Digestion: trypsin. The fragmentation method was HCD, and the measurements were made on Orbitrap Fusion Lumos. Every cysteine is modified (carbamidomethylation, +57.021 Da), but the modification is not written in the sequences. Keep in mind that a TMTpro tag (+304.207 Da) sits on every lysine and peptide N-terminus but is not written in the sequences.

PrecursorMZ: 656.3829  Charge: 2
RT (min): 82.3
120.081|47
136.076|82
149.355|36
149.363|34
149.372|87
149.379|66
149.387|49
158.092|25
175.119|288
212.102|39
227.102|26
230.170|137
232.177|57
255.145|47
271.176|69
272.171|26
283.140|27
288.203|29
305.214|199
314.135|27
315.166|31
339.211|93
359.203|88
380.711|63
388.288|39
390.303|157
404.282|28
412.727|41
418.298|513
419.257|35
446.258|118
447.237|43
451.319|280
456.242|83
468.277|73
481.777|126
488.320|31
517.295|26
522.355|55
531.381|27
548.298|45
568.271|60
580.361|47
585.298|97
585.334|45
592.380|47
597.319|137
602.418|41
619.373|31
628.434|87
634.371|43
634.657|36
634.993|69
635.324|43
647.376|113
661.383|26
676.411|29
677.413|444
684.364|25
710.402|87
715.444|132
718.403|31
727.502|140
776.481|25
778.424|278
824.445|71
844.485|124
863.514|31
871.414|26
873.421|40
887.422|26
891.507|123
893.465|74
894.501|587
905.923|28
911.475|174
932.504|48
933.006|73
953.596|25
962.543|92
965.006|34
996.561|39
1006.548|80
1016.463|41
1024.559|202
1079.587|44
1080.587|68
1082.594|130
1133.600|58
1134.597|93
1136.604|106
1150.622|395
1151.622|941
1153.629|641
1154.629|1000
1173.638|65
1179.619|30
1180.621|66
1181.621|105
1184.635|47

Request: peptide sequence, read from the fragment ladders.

At charge 2+, a precursor m/z of 656.3829 gives a neutral mass of 1310.751 Da.

The y series goes from the C-terminus, and its starting value is water plus a proton (19.018):
y1 175.119: +156.101 = R
y2 288.203: +113.084 = L/I
y4 488.320: +200.117 = possibly L/I + S, or T + V (order not shown)
y6 715.444: +227.124 = possibly A + R, or L/I + N, or Q + V (order not shown)
y7 844.485: +129.041 = E
Remaining mass between the last y ion and MH+: 467.27 = Y with the terminal +304.21

b-ion ladder, read starting at the N-terminus, from a single proton (1.007):
b1 468.277: +467.270 = Y with the terminal +304.21
b2 597.319: +129.042 = E
b3 710.402: +113.083 = L/I
b4 824.445: +114.043 = N
b5 911.475: +87.030 = S
b6 1024.559: +113.084 = L/I
Beyond the last b ion, up to the whole peptide (MH+, less water): 269.19 = possibly L/I + R (order not shown)

The match is YEINSLIR (calculated mass 1310.752 Da). The steps do not tell L from I, so the letters chosen there are not shown by the ladders.

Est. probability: 0.99
Matched peaks: 136.076 Y immonium, 158.092 y1-17, 175.119 y1, 271.176 y2-17, 288.203 y2, 305.214 tag ion, 468.277 b1, 488.320 y4, 585.334 y5-17, 597.319 b2, 647.376 precursor-18(2+), 710.402 b3, 715.444 y6, 824.445 b4, 844.485 y7, 893.465 b5-18, 911.475 b5, 996.561 a6, 1006.548 b6-18, 1024.559 b6
Likely co-fragmented peptide: ISDTGLAAGTVPEK/3 at m/z 656.38, with 451.319 y1, 580.361 y2, 677.413 y3, 776.481 y4, 778.424 b5, 891.507 b6, 962.543 b7